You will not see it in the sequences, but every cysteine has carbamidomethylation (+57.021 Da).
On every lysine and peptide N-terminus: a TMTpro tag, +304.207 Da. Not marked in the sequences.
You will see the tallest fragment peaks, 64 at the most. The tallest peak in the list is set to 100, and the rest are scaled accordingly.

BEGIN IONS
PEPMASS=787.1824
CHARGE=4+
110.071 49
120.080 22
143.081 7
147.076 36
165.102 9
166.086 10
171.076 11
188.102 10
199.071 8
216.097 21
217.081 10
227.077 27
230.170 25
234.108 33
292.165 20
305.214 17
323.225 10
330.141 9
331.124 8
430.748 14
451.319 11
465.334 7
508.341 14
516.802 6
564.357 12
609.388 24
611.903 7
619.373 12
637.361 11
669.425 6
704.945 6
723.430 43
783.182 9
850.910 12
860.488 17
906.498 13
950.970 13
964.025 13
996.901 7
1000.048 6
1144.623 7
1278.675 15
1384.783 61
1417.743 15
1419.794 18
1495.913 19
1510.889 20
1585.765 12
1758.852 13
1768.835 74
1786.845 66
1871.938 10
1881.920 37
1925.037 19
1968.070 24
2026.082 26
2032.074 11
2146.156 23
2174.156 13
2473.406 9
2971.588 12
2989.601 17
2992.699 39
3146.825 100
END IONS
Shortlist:
* FQGWEKPSLENTFIHNTGK, probability 90%
Modifications: only the fixed ones
Calculated monoisotopic mass: 3144.7178 Da
Mass error: -5.5 ppm
Share of listed intensity explained: 26%
Source protein: Receptor-type tyrosine-protein phosphatase zeta (Ptprz1, Q62656)
Taxon: Rattus norvegicus
Neutral mass: 3144.700 Da
Annotated peaks: 451.319 -> y1; 508.341 -> y2; 609.388 -> y3; 723.430 -> y4; 860.488 -> y5; 430.748 -> y5++; 637.361 -> b3; 1384.783 -> b6; 1925.037 -> b11; 2026.082 -> b12; 110.071 -> imm H; 120.080 -> imm F; 305.214 -> intact tag

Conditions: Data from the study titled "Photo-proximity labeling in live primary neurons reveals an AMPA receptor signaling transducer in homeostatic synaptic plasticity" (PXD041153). The sample was obtained from Rattus norvegicus. Recorded for this sample: material: primary neurons. The sample was digested using trypsin. Instrument used: Orbitrap Exploris 480. The software merged each recognised isotope cluster into one peak at charge 1.